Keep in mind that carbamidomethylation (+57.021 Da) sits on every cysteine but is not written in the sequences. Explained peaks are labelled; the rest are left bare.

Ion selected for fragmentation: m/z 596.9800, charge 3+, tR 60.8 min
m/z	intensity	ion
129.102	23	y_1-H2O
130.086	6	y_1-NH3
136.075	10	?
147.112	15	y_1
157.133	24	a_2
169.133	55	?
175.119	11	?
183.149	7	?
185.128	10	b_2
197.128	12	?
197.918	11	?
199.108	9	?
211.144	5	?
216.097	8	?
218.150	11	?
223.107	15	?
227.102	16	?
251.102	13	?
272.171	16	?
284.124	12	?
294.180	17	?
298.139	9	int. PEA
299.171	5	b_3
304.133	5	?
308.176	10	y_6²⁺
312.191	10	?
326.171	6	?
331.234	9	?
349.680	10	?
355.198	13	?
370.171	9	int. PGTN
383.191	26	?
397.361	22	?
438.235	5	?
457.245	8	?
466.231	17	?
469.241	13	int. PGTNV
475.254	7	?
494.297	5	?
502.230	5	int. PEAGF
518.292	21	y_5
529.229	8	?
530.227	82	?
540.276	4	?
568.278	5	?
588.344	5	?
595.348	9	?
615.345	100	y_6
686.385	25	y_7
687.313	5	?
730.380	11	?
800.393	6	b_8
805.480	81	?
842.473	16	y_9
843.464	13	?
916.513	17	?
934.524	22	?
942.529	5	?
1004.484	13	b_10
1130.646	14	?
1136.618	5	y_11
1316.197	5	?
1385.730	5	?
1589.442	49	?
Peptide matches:
- AINPEAGFFGVAPGTNVK | confident
Modifications: none; Molecular formula: C82H125N21O24; Calculated monoisotopic mass: 1787.9206 Da; Bond coverage: 10 of 17
Further peaks fit a co-eluting peptide: GAPEGVM[Oxidation]PVEPLTYLAK [z=3] - 218.150 -> y_2; 331.234 -> y_3; 494.297 -> y_4; 595.348 -> y_5; 805.480 -> y_7; 934.524 -> y_8; 1130.646 -> y_10

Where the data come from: Taxon: Schistosoma mansoni. Conditions of this sample: material: esophageal fragment of adult worm; time: adult, 45 days after mouse infection. Digestion of the proteins employed trypsin. Measurements were performed with Q Exactive HF as the instrument.